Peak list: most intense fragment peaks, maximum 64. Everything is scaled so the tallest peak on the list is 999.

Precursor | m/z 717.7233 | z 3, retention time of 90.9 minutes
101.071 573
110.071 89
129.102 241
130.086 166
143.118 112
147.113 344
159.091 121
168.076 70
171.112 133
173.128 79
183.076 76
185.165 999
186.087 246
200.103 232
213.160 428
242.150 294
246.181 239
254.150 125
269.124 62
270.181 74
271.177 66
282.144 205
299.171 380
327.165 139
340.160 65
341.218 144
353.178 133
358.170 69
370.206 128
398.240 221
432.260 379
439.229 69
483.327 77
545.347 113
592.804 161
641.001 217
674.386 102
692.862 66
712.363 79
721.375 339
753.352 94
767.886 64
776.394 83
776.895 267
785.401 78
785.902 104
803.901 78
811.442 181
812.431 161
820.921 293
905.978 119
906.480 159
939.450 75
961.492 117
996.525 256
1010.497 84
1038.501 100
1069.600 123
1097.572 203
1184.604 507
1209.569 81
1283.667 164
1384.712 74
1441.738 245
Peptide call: VLQGIAQGTVSTGQHEIWVK
Match confidence: 0.99
PTMs: none
Calculated mass: 2150.1484 Da
Intensity explained: 81%
Backbone bonds with an ion: 17 of 19
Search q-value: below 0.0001
Ions assigned:
101.071,immonium Q
110.071,immonium H
129.102,y1-H2O
130.086,y1-NH3
143.118,internal GI-CO
147.113,y1
159.091,immonium W
171.112,internal GI
185.165,a2
186.087,internal QG
200.103,internal AQ
213.160,b2
242.150,internal LQ
246.181,y2
299.171,internal LQG
341.218,b3
358.170,internal AQGT
370.206,internal QGIA
398.240,b4
432.260,y3
545.347,y4
592.804,y10^2
674.386,y5
692.862,y12^2
712.363,y13-H2O^2
721.375,y13^2
776.394,y14-H2O^2
776.895,y14-NH3^2
785.401,y14^2
785.902,y14^2 M+1
803.901,b16^2
811.442,y6
820.921,y15^2
905.978,y17^2
906.480,y17^2 M+1
961.492,y18-NH3^2
996.525,y8
1097.572,y9
1184.604,y10
1283.667,y11
1384.712,y12
1441.738,y13

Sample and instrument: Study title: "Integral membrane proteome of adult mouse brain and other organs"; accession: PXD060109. The sample material stems from Mus musculus. The sample: genotype: wild type; material: kidney; extract: integral membrane fraction (carbonate-extracted); time: adult. Proteolysis: trypsin.